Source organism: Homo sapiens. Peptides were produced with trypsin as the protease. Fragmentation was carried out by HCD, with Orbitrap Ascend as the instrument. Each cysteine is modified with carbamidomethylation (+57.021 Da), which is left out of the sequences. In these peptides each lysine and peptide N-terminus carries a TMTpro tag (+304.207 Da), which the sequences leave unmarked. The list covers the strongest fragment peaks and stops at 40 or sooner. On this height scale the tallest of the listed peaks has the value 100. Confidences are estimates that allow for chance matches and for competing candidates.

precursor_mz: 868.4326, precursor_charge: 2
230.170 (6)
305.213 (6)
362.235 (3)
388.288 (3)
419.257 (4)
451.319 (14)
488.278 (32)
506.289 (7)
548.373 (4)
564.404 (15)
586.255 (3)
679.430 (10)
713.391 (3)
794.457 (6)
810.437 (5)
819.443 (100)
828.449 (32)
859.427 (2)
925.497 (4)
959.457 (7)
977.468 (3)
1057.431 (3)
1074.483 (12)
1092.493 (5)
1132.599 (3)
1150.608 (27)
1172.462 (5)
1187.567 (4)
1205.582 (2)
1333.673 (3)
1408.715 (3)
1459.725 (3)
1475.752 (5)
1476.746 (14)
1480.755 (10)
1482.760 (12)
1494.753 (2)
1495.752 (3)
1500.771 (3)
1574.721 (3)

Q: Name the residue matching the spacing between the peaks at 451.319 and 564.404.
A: Gap: 113.085 | Match: leucine or isoleucine (L/I) | Residue mass: 113.084

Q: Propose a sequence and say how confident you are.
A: GGS[+79.9663]PQMDDIK [99%]

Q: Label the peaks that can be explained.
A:
* 305.213 = whole tag
* 362.235 = b1
* 419.257 = b2
* 451.319 = y1
* 488.278 = b3-H3PO4
* 564.404 = y2
* 586.255 = b3
* 679.430 = y3
* 713.391 = b5-H3PO4
* 794.457 = y4
* 819.443 = precursor-H3PO4++
* 859.427 = precursor-H2O++
* 925.497 = y5
* 959.457 = b7-H3PO4
* 1057.431 = b7
* 1074.483 = b8-H3PO4
* 1132.599 = y7-H2O
* 1150.608 = y7
* 1172.462 = b8
* 1187.567 = b9-H3PO4

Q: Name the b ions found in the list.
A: b1, b2, b3, b7 and b8.

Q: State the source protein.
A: Translation initiation factor eIF2B subunit epsilon (EIF2B5, Q13144), residues 542 to 551.